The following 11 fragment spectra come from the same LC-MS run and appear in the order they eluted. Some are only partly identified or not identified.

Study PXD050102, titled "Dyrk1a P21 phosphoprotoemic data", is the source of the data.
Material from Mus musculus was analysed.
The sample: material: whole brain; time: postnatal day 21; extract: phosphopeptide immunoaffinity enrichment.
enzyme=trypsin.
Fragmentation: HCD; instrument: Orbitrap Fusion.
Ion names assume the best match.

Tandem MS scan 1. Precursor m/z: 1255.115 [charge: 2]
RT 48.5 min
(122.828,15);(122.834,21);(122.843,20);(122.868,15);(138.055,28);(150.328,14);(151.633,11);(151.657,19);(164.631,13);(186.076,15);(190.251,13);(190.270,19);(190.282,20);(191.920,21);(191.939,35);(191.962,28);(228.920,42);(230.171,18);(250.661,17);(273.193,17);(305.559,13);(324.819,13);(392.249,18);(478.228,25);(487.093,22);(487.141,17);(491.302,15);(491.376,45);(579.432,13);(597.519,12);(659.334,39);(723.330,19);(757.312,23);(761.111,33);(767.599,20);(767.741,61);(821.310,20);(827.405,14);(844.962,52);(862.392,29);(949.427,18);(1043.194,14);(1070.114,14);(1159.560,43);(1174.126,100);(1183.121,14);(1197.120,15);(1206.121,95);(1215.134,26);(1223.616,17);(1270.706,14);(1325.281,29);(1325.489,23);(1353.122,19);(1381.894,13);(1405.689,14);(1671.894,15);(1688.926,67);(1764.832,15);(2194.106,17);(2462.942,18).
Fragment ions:
ion	m/z
y4	478.228
y8	862.392
y9	949.427
y11	1159.560
y13	1688.926
y13^2	844.962
b1	392.249
b4	821.310
y13-NH3	1671.894
b4-H3PO4	723.330
b4-CH4SO	757.312
prec-H3PO4^2	1206.121
Possible identities:
- [+304.2071]-SM[+15.9949]S[+79.9663]DPK[+304.2071]PLSPTADESSR (0.80)
- [+304.2071]-S[+79.9663]M[+15.9949]SDPK[+304.2071]PLSPTADESSR (0.10)

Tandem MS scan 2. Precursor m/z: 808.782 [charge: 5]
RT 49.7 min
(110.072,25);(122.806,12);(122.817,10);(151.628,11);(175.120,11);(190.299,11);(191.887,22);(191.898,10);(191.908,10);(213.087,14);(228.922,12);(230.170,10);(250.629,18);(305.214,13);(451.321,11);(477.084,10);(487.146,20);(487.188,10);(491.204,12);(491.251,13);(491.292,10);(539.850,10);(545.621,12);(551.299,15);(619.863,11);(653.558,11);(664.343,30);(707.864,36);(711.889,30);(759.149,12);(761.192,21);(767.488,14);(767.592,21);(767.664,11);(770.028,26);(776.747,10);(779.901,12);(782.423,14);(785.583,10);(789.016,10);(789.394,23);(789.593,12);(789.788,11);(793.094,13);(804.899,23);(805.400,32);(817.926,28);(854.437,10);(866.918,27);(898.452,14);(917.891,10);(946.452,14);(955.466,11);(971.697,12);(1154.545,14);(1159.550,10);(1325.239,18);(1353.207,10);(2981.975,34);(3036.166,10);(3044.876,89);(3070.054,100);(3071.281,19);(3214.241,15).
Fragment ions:
ion	m/z
y1	175.120
y6^2	551.299
y8^2	664.343
y9^2	707.864
y11^2	804.899
y12^2	854.437
y14^2	955.466
y18^2	1154.545
y18^3	770.028
b5^2	539.850
b6^2	619.863
b10^2	866.918
y14-H2O^2	946.452
b8-H3PO4^2	711.889
b10-H3PO4^2	817.926
immonium H	110.072
tag ion	305.214
y11^2+i	805.400
Possible identities:
- [+304.2071]-K[+304.2071]GLNGC[+57.0215]DS[+79.9663]PDPDADDSVGHSPESEDK[+304.2071]YR (0.90)

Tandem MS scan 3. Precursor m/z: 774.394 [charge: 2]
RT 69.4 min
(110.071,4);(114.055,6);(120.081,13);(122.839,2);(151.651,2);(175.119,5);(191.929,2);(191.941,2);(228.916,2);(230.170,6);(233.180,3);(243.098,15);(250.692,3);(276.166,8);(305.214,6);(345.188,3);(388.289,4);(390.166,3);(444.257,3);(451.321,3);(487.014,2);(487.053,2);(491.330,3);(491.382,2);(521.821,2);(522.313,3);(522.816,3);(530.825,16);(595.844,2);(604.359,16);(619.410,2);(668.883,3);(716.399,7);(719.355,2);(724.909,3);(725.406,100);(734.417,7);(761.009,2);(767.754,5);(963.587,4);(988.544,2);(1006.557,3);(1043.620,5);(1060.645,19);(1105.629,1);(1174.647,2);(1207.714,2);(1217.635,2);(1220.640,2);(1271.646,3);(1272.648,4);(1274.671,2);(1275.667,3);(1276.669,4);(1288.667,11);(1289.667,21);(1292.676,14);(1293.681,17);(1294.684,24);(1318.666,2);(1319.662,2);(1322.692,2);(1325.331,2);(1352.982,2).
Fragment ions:
ion	m/z
y1	175.119
y2	276.166
b1	114.055
b2	243.098
b3	390.166
b6	1006.557
b7	1105.629
y3-H3PO4	345.188
y4-H3PO4	444.257
y6-H3PO4	963.587
y7-H3PO4	1060.645
y7-H3PO4^2	530.825
y8-H3PO4	1207.714
y8-NH3	1288.667
y8-H3PO4^2	604.359
y9-H3PO4^2	668.883
b6-H2O	988.544
b8-H3PO4	1174.647
prec-H3PO4^2	725.406
internal SK[+304.2071]V	619.410
immonium F	120.081
tag ion	305.214
Possible identities:
- [+42.0106]-AEFPSK[+304.2071]VS[+79.9663]TR (0.98)

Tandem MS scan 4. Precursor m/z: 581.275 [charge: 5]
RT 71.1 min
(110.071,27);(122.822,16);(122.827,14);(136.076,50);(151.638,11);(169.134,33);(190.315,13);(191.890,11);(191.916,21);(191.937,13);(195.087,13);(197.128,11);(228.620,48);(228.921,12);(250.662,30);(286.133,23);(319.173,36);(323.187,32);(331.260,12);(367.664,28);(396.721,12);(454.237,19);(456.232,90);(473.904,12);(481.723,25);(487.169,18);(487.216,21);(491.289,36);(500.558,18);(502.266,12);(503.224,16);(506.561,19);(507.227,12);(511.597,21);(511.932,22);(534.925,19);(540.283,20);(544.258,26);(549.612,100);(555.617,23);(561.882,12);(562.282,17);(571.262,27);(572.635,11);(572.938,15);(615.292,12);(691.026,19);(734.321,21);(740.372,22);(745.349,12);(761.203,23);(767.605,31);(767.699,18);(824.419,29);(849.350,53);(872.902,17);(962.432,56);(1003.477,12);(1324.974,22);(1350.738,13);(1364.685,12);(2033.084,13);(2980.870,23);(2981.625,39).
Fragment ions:
ion	m/z
y3	319.173
y4	456.232
y4^2	228.620
y5	571.262
y5^2	286.133
y6	734.321
y6^2	367.664
y7	849.350
y8	962.432
y8^2	481.723
b5^2	503.224
b10^3	506.561
b11^3	544.258
b12^2	872.902
b3-H3PO4^2	323.187
b4-H3PO4^2	396.721
b5-H3PO4^2	454.237
internal PV-CO	169.134
internal HG	195.087
internal PV	197.128
immonium H	110.071
immonium Y	136.076
Possible identities:
- [+304.2071]-RDS[+79.9663]FDDRGPSLNPVLDYDHGSR (0.99)

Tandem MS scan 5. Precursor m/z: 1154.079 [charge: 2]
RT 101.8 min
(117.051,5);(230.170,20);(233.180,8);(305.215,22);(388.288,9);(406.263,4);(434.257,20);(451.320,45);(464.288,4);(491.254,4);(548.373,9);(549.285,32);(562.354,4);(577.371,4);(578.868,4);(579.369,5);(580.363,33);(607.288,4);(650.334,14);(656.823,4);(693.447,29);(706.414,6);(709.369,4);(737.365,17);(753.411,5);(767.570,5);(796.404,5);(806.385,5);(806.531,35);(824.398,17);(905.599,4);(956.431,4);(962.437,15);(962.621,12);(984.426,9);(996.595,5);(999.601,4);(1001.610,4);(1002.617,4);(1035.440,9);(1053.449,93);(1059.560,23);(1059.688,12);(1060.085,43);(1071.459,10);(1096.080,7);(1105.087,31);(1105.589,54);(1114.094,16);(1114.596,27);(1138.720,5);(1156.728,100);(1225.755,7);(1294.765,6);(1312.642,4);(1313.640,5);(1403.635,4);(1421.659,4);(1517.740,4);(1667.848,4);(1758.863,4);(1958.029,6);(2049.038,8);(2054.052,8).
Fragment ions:
ion	m/z
y1	451.320
y2	580.363
y3	693.447
y4	806.531
y5	905.599
y6	962.621
y8	1156.728
y8^2	578.868
y13	1758.863
b1	434.257
b2	549.285
b3	650.334
b4	737.365
b5	824.398
b6	984.426
y2-H2O	562.354
y8-H2O	1138.720
y9-H3PO4	1225.755
b5-H2O	806.385
b7-H3PO4	1053.449
b11-H3PO4	1403.635
a1	406.263
a4	709.369
a5	796.404
a6	956.431
prec-H3PO4^2	1105.087
internal PPGVL	464.288
internal PPGVLL	577.371
tag ion	305.215
y8^2+i	579.369
prec-H3PO4^2+i	1105.589
Possible identities:
- [+304.2071]-EDTSSC[+57.0215]S[+79.9663]PPGVLLEK[+304.2071] (0.99)

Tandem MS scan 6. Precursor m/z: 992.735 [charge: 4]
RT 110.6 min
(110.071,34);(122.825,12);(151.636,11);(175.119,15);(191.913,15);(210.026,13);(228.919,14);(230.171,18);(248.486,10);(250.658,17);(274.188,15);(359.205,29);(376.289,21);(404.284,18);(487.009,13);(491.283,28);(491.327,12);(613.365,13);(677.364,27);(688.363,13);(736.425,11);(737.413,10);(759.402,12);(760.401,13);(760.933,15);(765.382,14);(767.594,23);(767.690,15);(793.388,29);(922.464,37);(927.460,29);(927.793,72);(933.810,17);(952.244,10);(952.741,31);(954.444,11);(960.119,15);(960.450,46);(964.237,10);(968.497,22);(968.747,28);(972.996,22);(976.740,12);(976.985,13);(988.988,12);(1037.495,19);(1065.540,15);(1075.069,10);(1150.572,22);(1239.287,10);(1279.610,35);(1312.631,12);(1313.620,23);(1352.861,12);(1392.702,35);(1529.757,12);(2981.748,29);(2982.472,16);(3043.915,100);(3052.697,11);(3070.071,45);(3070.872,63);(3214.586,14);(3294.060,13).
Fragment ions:
ion	m/z
y1	175.119
y3	359.205
y6	688.363
y7	759.402
y8	922.464
y9	1037.495
y10	1150.572
y11	1279.610
y12	1392.702
y13	1529.757
y13^2	765.382
b1	404.284
b4-H3PO4	677.364
b22-CH4SO	2982.472
a1	376.289
prec-CH4SO^4	976.740
immonium H	110.071
prec-CH4SO^4+i	976.985
Possible identities:
- [+304.2071]-VM[+15.9949]GS[+79.9663]PEK[+304.2071]SDIYDVGAGQHLELDYASLEPSR (0.80)

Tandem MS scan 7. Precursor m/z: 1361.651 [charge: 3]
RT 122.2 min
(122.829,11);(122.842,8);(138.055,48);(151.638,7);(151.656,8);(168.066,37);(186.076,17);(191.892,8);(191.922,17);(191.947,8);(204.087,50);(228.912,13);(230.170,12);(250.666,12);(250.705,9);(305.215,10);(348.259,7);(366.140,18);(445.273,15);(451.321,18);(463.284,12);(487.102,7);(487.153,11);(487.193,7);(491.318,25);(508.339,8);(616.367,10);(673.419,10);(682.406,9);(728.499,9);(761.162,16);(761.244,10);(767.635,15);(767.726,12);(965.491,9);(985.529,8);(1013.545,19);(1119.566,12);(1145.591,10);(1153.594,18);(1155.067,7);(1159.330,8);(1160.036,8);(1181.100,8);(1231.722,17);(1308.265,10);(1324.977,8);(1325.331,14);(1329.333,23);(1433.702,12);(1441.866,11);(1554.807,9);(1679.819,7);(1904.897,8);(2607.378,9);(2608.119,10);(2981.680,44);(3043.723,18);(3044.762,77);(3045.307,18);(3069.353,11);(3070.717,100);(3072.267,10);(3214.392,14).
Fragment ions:
ion	m/z
y1	451.321
y2	508.339
y4	682.406
b2	463.284
b4	673.419
y2-NH3	491.318
y16-H2O^2	1153.594
b2-H2O	445.273
b7-H3PO4	985.529
a1	348.259
tag ion	305.215
Possible identities:
- [+304.2071]-ASPIT[+79.9663]NDGEDEFVPSDGLDK[+304.2071]DEYAFSSGK[+304.2071] (0.35)
- [+304.2071]-ASPITNDGEDEFVPS[+79.9663]DGLDK[+304.2071]DEYAFSSGK[+304.2071] (0.20)

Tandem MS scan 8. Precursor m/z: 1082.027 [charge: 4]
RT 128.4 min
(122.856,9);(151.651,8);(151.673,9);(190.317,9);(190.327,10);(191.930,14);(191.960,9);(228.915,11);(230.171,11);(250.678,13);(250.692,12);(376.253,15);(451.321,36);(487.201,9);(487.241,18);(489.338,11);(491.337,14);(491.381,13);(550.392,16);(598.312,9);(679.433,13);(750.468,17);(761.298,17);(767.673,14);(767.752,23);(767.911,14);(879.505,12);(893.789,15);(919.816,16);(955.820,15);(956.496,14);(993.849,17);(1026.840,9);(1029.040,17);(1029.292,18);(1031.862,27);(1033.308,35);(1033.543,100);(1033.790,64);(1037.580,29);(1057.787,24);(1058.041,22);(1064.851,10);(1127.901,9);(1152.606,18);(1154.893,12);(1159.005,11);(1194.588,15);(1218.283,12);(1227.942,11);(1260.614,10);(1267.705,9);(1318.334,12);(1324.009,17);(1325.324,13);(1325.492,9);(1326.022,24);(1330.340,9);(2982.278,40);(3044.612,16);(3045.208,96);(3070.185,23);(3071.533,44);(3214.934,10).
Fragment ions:
ion	m/z
y1	451.321
y2	550.392
y3	679.433
y4	750.468
y5	879.505
y7	1037.580
b1	376.253
b2	489.338
Possible identities:
- [+304.2071]-ALLGFS[+79.9663]S[+79.9663]DVTDREDDK[+304.2071]NQDSVINGTEAEVK[+304.2071] (0.40)
- [+304.2071]-ALLGFS[+79.9663]SDVTDREDDK[+304.2071]NQDS[+79.9663]VINGTEAEVK[+304.2071] (0.20)
- [+304.2071]-ALLGFS[+79.9663]SDVT[+79.9663]DREDDK[+304.2071]NQDSVINGTEAEVK[+304.2071] (0.10)
- [+304.2071]-ALLGFSS[+79.9663]DVTDREDDK[+304.2071]NQDS[+79.9663]VINGTEAEVK[+304.2071] (0.10)

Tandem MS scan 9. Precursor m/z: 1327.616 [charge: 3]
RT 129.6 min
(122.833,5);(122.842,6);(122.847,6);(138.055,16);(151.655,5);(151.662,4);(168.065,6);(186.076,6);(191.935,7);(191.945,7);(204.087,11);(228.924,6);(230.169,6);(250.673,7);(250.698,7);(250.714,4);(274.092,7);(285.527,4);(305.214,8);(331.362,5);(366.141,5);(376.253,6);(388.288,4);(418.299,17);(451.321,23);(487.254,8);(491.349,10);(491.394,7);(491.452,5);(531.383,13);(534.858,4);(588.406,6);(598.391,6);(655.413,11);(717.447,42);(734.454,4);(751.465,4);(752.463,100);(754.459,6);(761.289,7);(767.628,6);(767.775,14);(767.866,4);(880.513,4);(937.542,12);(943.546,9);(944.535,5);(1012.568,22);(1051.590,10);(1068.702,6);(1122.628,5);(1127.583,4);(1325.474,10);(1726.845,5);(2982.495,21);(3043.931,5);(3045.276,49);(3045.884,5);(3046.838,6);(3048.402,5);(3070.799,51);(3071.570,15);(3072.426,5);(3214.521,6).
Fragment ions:
ion	m/z
y1	451.321
y2	598.391
y3	655.413
y4	752.463
y5	880.513
y6	937.542
y7	1051.590
y8	1122.628
b1	418.299
b2	531.383
b3	588.406
b4	717.447
b6	943.546
y4-H2O	734.454
b7-H3PO4	1012.568
b15-H3PO4	1726.845
tag ion	305.214
Possible identities:
- [+304.2071]-LLGEPES[+79.9663]PGTEGDASNGGC[+57.0215]DTTTDLANGQPGFK[+304.2071] (0.80)

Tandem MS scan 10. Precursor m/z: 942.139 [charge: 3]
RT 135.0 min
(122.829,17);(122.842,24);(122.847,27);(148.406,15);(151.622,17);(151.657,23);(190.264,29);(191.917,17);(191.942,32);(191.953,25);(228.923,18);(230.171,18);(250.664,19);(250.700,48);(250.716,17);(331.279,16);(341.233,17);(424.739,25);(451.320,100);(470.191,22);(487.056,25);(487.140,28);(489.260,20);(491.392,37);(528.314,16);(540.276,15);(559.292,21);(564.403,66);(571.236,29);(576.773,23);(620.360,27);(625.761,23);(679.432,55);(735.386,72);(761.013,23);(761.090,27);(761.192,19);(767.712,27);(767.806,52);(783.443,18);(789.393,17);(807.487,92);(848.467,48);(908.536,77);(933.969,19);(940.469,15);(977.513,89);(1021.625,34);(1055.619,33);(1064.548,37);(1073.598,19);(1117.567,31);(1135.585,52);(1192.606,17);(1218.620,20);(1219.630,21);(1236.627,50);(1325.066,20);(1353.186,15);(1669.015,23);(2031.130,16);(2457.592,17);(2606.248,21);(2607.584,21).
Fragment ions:
ion	m/z
y1	451.320
y2	564.403
y3	679.432
y5	807.487
y6	908.536
y7	1021.625
b3	620.360
b4	735.386
b5	848.467
b6	977.513
b7	1064.548
b8	1135.585
b9	1236.627
b8-H2O	1117.567
b9-H2O	1218.620
b9-H2O+i	1219.630
Possible identities:
- [+304.2071]-SLDDLESATVS[+79.9663]DGELTGADLK[+304.2071] (0.99)

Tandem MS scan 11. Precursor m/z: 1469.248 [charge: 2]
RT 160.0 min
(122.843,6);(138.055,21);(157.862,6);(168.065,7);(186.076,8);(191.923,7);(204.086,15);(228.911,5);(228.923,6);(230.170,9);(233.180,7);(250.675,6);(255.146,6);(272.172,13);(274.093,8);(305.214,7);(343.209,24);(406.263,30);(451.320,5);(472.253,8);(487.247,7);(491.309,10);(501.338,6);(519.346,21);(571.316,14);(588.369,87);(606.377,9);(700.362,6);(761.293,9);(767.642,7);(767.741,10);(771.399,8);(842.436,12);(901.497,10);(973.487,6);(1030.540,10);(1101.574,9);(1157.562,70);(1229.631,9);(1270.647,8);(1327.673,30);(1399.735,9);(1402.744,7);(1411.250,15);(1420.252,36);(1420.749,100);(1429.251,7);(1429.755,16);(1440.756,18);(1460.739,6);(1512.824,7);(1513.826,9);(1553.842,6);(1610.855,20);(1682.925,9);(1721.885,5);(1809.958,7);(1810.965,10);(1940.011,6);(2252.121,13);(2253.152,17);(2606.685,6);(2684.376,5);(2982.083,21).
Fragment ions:
ion	m/z
y2	272.172
y3	343.209
y4	472.253
y5	571.316
y6	700.362
y7	771.399
y8	842.436
y9	973.487
y11	1157.562
y12	1270.647
y13	1327.673
y14	1440.756
y15	1553.842
y16	1610.855
y18	1809.958
y22	2252.121
b1	406.263
b2	519.346
y2-NH3	255.146
y17-NH3	1721.885
b2-H2O	501.338
b3-H3PO4	588.369
b6-H3PO4	901.497
b7-H3PO4	1030.540
b8-H3PO4	1101.574
b9-H3PO4	1229.631
b11-H3PO4	1399.735
b12-H3PO4	1512.824
b14-H3PO4	1682.925
prec-H3PO4^2	1420.252
tag ion	305.214
prec-H3PO4^2+i	1420.749
b12-H3PO4+i	1513.826
y18+i	1810.965
Possible identities:
- [+304.2071]-TLS[+79.9663]PSEEAQGLLGLPSMAAEVEAPR (0.85)